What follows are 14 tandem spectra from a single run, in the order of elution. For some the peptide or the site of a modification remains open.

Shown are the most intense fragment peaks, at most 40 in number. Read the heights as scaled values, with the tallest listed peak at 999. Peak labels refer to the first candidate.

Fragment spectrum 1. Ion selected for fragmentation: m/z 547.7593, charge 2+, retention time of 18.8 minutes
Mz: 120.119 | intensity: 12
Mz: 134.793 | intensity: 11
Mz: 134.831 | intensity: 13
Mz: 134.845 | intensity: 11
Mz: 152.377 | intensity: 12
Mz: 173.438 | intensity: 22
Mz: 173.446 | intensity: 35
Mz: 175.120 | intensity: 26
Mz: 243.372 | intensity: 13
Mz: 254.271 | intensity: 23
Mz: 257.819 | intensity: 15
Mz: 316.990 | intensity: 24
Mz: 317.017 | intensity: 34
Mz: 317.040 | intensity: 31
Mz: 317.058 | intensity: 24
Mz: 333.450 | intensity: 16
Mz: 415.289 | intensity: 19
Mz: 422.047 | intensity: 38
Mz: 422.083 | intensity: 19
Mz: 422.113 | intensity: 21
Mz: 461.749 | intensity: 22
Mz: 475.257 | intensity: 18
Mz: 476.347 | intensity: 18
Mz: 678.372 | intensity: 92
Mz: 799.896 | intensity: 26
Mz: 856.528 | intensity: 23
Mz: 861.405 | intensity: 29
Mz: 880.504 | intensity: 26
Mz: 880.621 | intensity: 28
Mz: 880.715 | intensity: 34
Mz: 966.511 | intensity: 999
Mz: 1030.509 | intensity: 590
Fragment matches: none made
Candidates, best first: no confident match
Measured neutral mass: 1093.504 Da

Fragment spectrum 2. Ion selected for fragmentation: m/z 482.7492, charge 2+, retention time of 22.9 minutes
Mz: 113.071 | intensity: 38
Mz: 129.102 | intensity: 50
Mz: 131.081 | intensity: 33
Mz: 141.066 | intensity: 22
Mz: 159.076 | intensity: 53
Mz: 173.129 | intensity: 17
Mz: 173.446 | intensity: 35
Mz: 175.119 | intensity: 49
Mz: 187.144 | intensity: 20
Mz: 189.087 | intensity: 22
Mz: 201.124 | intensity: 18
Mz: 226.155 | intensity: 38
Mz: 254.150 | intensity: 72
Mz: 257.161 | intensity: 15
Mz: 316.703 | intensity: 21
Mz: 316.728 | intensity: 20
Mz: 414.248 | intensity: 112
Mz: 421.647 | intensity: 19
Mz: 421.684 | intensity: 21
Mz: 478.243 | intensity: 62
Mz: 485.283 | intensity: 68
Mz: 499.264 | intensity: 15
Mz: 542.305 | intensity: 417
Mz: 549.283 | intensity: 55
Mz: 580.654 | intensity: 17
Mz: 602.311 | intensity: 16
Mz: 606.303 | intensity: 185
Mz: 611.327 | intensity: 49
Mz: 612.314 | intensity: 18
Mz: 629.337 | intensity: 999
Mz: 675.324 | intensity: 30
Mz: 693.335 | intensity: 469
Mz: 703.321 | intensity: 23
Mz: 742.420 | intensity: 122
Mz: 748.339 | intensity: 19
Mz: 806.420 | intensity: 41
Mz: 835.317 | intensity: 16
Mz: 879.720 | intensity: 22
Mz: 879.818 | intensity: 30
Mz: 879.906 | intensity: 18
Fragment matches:
- 175.119: y1
- 478.243: y4
- 549.283: y5
- 606.303: y6
- 693.335: y7
- 806.420: y8
- 159.076: b2
- 257.161: y2-NH3
- 414.248: y4-CH4SO
- 485.283: y5-CH4SO
- 542.305: y6-CH4SO
- 629.337: y7-CH4SO
- 675.324: y7-H2O
- 742.420: y8-CH4SO
- 141.066: b2-H2O
- 254.150: b3-H2O
- 131.081: a2
Candidates, best first:
1) GTISGAGM[+15.9949]VR (confidence 0.95)
Matched intensity: 83%
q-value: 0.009
Measured neutral mass: 963.484 Da

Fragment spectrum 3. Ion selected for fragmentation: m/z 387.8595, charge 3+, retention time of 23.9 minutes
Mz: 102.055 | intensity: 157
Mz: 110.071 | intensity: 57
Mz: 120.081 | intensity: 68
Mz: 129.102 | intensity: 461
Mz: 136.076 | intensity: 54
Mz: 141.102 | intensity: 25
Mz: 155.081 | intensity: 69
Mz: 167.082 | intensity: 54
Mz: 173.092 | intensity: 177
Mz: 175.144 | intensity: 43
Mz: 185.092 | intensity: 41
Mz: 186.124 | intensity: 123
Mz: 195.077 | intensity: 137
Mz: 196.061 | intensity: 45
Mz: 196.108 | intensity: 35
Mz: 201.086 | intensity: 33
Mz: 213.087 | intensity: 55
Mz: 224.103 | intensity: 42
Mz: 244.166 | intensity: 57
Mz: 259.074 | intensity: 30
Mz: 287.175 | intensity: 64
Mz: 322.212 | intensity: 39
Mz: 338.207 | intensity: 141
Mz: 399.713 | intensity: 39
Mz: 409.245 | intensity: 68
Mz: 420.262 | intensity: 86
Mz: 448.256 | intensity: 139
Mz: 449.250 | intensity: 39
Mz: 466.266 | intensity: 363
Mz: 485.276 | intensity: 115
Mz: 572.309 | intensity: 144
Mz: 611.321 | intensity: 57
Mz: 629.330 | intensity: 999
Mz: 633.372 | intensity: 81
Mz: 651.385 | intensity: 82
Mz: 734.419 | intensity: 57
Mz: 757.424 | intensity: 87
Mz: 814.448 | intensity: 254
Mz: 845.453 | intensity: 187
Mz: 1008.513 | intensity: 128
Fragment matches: none made
Candidates, best first: unassigned
Measured neutral mass: 1160.557 Da

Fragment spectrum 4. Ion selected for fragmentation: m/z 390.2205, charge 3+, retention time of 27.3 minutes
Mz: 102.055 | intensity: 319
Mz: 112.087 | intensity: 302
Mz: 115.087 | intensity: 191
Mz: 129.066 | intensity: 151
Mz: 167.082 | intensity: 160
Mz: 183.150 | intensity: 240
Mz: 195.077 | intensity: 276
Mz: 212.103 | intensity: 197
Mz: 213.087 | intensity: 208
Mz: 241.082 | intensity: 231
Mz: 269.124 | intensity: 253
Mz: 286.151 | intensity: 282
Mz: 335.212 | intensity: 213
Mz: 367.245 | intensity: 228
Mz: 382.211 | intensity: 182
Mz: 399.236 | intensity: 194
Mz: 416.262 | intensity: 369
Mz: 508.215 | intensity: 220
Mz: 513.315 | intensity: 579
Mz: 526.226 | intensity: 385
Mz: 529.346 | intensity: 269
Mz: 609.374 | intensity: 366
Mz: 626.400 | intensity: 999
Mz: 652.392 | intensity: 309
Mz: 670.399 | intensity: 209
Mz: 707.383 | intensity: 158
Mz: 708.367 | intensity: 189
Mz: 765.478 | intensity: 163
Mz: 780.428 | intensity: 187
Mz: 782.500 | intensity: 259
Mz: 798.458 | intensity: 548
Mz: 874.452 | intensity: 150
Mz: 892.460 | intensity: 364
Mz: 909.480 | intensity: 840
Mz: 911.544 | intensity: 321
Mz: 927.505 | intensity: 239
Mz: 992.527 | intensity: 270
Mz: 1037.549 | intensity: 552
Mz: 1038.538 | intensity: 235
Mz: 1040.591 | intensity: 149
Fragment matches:
- 416.262: y3
- 529.346: y4
- 626.400: y5
- 782.500: y6
- 911.544: y7
- 1040.591: y8
- 1037.549: b8
- 399.236: y3-NH3
- 609.374: y5-NH3
- 765.478: y6-NH3
- 241.082: b2-NH3
- 526.226: b4-NH3
- 892.460: b7-NH3
- 286.151: int ER
- 367.245: int RPI
- 102.055: immonium E
- 112.087: immonium R-NH3
Candidates, best first:
1) QEERPIRQI (confidence 0.99)
Matched intensity: 48%
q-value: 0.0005
Measured neutral mass: 1167.640 Da

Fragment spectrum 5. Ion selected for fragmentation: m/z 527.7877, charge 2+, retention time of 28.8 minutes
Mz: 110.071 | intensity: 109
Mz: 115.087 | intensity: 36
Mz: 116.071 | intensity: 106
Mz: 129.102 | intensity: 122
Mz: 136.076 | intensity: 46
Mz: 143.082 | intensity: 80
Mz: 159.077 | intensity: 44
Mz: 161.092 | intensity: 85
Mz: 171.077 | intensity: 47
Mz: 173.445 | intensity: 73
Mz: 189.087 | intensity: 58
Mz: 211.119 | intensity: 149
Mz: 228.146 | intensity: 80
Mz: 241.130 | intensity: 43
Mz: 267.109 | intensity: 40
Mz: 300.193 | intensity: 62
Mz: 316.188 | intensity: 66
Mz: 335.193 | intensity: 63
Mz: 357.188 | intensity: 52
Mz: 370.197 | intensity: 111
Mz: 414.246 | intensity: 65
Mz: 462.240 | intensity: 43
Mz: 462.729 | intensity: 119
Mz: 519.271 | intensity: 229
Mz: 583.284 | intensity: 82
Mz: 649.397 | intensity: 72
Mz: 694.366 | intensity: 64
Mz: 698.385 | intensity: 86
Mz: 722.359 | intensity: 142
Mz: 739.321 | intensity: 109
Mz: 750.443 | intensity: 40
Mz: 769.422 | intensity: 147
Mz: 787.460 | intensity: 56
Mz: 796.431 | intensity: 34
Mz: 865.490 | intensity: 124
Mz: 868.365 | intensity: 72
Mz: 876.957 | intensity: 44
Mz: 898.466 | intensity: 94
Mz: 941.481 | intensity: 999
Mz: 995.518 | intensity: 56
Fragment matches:
- 316.188: y3
- 698.385: y6
- 769.422: y7
- 898.466: y8
- 357.188: b3
- 583.284: b5
- 370.197: b6^2
- 462.240: b8^2
- 722.359: b6-NH3
- 519.271: parent-NH3^2
Candidates, best first:
1) REAPERPSL (confidence 0.98)
Matched intensity: 25%
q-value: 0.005
Measured neutral mass: 1053.561 Da

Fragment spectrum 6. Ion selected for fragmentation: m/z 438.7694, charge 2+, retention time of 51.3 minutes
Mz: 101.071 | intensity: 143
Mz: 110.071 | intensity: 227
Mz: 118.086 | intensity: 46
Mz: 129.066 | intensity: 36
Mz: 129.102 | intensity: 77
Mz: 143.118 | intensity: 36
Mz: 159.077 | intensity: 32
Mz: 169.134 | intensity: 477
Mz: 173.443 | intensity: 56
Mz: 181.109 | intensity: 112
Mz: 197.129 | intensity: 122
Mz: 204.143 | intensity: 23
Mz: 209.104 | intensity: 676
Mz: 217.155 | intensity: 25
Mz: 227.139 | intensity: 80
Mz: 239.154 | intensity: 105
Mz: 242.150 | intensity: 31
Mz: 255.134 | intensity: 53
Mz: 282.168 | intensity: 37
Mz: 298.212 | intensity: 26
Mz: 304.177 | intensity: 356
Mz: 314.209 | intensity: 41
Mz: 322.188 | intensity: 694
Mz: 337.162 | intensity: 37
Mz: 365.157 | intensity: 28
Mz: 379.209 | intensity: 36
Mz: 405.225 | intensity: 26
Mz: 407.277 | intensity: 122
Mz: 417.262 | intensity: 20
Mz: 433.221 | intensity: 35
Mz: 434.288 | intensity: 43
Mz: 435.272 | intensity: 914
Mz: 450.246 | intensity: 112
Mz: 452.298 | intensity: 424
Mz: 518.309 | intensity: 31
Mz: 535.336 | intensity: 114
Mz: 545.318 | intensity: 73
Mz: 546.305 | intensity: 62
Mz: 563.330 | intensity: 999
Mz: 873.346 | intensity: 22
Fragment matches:
- 118.086: y1
- 217.155: y2
- 314.209: y3
- 209.104: b2
- 322.188: b3
- 435.272: b4
- 563.330: b5
- 282.168: b5^2
- 304.177: b3-H2O
- 417.262: b4-H2O
- 545.318: b5-H2O
- 546.305: b5-NH3
- 181.109: a2
- 407.277: a4
- 535.336: a5
- 169.134: int PV-CO
- 197.129: int PV
- 242.150: int LQ
- 298.212: int ALL
- 101.071: immonium Q
- 110.071: immonium H
Candidates, best first:
1) HALLQPVV (confidence 0.95)
Matched intensity: 80%
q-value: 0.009
Measured neutral mass: 875.524 Da

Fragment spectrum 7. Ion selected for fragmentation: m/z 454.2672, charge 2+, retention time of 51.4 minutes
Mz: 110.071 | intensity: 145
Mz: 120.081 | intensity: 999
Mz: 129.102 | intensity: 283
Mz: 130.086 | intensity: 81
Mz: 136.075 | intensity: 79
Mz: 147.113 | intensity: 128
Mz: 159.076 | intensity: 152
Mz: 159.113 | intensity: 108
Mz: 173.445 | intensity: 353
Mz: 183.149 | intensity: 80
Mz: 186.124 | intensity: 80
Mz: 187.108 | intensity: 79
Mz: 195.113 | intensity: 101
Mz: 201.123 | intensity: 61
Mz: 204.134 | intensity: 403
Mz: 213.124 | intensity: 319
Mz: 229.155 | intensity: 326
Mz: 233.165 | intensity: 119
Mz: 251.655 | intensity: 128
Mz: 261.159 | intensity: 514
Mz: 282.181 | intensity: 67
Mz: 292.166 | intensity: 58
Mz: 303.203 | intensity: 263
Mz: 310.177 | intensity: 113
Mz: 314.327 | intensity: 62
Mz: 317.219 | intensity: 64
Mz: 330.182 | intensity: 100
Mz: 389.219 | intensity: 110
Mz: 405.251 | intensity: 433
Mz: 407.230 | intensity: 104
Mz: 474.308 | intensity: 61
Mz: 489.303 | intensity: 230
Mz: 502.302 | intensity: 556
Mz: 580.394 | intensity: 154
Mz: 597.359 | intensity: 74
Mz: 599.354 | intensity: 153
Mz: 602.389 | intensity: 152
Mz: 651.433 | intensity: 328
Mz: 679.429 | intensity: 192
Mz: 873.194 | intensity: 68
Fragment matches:
- 147.113: y1
- 204.134: y2
- 303.203: y3
- 489.303: y5
- 602.389: y6
- 159.076: b2
- 129.102: y1-H2O
- 130.086: y1-NH3
- 186.124: y2-H2O
- 187.108: y2-NH3
- 120.081: immonium F
Candidates, best first:
1) SAFLSVVGK (confidence 0.99)
Matched intensity: 36%
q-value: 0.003
Measured neutral mass: 906.520 Da

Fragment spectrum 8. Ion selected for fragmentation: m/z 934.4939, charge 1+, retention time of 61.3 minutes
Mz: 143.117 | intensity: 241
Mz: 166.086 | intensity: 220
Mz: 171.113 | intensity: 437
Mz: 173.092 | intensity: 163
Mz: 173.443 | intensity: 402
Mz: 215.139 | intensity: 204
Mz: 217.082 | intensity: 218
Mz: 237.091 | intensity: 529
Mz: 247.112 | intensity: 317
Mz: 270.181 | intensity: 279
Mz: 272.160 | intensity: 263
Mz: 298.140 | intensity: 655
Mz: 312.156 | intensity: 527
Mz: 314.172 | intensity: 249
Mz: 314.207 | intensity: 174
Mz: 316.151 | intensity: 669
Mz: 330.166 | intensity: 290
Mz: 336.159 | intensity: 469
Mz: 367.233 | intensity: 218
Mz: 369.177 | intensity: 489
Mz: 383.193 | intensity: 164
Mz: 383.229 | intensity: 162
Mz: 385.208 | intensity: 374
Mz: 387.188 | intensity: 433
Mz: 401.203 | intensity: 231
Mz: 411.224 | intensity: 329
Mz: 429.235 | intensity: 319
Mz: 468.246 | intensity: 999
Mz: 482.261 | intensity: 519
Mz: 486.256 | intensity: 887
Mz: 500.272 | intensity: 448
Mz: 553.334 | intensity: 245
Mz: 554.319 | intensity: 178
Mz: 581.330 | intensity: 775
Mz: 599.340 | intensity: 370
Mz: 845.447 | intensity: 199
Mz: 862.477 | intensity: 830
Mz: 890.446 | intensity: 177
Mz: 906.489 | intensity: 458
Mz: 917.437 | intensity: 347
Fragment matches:
- 237.091: y2
- 336.159: y3
- 171.113: b2
- 270.181: b3
- 385.208: b4
- 486.256: b5
- 599.340: b6
- 845.447: b8
- 173.092: y2-CH4SO
- 272.160: y3-CH4SO
- 468.246: b5-H2O
- 581.330: b6-H2O
- 143.117: a2
- 298.140: int VDT-H2O
- 312.156: int DTI-H2O
- 314.172: int VVD
- 314.207: int TIV
- 316.151: int VDT
- 330.166: int DTI
- 429.235: int VDTI
Candidates, best first:
1) AVVDTIVM[+15.9949]A (confidence 0.98)
Matched intensity: 57%
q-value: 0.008
Measured neutral mass: 933.487 Da

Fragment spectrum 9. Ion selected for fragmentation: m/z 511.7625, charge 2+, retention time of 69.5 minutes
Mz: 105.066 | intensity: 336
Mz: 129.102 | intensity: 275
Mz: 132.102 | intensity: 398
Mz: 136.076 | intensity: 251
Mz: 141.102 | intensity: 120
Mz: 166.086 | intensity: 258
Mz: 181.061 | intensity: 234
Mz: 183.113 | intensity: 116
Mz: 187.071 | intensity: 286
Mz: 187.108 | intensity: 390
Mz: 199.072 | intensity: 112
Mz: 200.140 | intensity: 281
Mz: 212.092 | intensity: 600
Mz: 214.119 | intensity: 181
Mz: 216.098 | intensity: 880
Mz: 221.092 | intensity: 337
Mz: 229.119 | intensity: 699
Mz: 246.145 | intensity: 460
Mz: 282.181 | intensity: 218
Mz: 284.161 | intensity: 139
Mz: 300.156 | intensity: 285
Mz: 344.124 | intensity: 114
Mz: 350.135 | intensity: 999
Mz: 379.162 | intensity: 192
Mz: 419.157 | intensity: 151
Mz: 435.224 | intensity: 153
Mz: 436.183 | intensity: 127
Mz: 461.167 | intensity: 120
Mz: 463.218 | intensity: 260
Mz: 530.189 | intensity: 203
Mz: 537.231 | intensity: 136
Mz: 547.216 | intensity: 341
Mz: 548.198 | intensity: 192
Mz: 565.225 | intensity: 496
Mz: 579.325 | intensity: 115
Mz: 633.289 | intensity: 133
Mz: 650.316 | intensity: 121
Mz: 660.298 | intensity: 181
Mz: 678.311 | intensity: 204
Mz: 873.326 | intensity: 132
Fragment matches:
- 132.102: y1
- 246.145: y2
- 216.098: b2
- 379.162: b3
- 436.183: b4
- 565.225: b5
- 678.311: b6
- 229.119: y2-NH3
- 199.072: b2-NH3
- 419.157: b4-NH3
- 547.216: b5-H2O
- 548.198: b5-NH3
- 660.298: b6-H2O
- 537.231: a5
- 650.316: a6
- 187.071: int GE
- 214.119: int VN
- 221.092: int YG
- 300.156: int GEI
- 350.135: int YGE
- 463.218: int YGEI
- 136.076: immonium Y
Candidates, best first:
1) SQYGEIVNI (confidence 0.99)
Matched intensity: 65%
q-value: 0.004
Measured neutral mass: 1021.510 Da

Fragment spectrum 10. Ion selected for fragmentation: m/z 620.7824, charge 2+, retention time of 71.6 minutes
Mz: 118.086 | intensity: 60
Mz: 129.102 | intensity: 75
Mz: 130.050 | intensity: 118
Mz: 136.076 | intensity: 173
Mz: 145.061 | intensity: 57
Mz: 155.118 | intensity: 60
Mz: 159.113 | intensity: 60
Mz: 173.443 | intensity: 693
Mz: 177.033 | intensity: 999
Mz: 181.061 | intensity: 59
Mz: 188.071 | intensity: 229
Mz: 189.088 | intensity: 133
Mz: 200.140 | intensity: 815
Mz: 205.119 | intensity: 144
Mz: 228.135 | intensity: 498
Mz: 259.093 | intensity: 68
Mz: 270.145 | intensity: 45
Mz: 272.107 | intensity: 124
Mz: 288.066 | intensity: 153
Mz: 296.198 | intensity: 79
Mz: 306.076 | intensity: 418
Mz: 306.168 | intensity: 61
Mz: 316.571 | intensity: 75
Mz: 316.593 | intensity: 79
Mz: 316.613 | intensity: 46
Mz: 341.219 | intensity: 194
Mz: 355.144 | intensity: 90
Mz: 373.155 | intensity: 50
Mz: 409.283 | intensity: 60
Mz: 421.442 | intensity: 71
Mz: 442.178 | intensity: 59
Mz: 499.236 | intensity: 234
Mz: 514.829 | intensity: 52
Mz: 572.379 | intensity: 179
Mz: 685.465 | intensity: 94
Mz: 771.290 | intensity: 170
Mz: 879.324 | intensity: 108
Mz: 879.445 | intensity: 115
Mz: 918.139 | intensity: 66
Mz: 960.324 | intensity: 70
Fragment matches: none made
Candidates, best first: unidentified
Measured neutral mass: 1239.550 Da

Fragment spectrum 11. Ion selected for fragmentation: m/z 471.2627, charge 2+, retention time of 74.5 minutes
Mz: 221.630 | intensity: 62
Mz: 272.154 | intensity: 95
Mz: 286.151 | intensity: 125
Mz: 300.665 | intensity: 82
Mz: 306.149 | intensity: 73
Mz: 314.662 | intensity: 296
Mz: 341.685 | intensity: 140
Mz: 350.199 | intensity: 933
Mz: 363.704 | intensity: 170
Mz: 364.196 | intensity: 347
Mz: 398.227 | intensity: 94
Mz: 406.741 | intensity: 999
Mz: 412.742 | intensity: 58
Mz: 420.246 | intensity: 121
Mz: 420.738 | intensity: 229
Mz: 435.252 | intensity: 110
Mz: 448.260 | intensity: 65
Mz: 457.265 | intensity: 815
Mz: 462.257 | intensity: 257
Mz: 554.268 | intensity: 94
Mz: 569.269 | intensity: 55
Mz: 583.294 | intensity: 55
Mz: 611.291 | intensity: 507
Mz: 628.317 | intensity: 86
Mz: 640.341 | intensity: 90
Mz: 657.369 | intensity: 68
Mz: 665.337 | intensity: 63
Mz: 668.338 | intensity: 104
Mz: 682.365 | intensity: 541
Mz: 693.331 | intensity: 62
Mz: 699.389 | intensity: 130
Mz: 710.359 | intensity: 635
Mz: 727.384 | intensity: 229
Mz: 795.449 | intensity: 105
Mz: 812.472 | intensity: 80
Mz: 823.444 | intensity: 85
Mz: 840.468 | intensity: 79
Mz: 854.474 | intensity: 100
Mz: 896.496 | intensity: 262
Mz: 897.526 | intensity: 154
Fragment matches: none made
Candidates, best first: unidentified
Measured neutral mass: 940.511 Da

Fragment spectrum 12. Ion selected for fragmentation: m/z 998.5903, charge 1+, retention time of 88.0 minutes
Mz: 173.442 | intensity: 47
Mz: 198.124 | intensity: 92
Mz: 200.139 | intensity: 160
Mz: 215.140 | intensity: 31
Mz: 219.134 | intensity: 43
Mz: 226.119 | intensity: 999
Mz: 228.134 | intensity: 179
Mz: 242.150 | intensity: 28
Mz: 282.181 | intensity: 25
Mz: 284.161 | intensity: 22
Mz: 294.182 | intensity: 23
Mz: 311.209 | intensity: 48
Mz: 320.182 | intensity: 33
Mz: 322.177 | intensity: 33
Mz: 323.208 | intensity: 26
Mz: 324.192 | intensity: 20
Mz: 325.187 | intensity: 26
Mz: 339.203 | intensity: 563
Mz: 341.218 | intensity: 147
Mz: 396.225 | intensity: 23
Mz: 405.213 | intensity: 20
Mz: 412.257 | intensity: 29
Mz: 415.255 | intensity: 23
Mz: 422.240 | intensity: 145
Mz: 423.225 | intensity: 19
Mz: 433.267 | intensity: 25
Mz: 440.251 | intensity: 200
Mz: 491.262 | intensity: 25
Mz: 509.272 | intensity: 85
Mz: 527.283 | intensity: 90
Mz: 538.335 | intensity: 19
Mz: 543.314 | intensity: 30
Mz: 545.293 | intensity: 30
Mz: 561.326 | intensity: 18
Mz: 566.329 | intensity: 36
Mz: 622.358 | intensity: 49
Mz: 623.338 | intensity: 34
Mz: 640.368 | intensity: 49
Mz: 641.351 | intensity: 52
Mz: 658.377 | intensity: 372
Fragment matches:
- 219.134: y2
- 320.182: y3
- 433.267: y4
- 561.326: y5
- 658.377: y6
- 228.134: b2
- 341.218: b3
- 566.329: b5
- 415.255: y4-H2O
- 543.314: y5-H2O
- 640.368: y6-H2O
- 641.351: y6-NH3
- 200.139: a2
- 538.335: a5
- 339.203: int IPQ
- 440.251: int PQIT
- 527.283: int PQITS
Candidates, best first:
1) NLIPQITSI (confidence 0.98)
Matched intensity: 52%
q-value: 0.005
Measured neutral mass: 997.583 Da

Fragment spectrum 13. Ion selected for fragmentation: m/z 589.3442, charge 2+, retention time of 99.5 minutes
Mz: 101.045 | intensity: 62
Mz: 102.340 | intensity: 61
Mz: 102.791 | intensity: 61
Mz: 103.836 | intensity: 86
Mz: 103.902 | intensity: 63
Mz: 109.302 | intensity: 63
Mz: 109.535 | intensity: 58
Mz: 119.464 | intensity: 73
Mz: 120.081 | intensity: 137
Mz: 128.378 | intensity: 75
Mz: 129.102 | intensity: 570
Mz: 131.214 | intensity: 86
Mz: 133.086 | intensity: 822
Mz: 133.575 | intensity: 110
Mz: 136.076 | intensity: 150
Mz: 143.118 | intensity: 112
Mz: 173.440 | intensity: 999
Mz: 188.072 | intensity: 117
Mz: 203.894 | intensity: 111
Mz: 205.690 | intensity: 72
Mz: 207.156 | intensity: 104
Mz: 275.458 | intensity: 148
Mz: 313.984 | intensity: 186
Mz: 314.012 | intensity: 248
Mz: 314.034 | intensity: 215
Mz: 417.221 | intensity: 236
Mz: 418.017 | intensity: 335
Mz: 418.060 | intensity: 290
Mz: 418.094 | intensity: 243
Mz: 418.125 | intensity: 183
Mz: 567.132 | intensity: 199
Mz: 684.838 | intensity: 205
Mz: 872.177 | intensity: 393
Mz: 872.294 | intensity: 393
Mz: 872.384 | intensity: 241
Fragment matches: none made
Candidates, best first: unassigned
Measured neutral mass: 1176.674 Da

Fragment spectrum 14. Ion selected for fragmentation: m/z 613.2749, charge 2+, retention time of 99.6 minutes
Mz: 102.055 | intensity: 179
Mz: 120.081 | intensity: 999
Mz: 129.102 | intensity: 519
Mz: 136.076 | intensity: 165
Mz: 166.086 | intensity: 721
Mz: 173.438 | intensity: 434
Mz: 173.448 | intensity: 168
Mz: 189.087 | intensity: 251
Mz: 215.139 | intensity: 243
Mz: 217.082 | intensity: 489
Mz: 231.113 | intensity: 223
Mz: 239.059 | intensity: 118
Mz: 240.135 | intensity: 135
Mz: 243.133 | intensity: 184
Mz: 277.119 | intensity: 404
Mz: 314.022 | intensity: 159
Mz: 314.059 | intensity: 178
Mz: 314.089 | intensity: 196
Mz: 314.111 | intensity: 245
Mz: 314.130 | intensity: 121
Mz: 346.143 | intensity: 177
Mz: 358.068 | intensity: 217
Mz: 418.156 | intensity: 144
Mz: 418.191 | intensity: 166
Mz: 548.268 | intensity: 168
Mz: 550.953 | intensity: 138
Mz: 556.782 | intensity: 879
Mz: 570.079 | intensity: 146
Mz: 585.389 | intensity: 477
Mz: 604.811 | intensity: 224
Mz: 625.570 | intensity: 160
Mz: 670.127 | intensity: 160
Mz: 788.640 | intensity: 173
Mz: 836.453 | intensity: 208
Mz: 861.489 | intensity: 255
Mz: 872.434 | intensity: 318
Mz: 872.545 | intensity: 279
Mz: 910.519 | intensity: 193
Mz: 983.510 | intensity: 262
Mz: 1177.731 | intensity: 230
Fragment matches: none made
Candidates, best first: no confident match
Measured neutral mass: 1224.535 Da

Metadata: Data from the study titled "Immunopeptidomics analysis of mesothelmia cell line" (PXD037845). Organism(s): Homo sapiens. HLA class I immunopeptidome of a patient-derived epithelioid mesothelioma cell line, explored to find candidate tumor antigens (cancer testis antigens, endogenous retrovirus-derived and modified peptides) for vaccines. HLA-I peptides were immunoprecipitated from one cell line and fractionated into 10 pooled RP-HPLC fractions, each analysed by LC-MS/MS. Sample preparation did not include digestion with a protease. The instrument used was Orbitrap Fusion.